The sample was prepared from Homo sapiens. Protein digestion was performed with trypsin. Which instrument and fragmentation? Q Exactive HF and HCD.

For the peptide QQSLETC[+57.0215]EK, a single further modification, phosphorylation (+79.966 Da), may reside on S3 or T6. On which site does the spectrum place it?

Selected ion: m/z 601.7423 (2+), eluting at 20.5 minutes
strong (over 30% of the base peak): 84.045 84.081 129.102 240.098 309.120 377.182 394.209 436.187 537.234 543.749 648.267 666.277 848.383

On the basis of y4 at 537.234 and y5 at 666.277, the site that fits is S3, not T6. The answer is S3, corresponding to QQS[+79.9663]LETC[+57.0215]EK.

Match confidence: 0.99
Peaks accounted for: 436.187 (y3 +C[+57.0215]EK), 537.234 (y4 +T), 666.277 (y5 +E), 129.102 (y1-H2O), 648.267 (y5-H2O), 848.383 (y7-H3PO4), 240.098 (b2-NH3), 84.045 (imm. E-H2O), 84.081 (imm. K-NH3)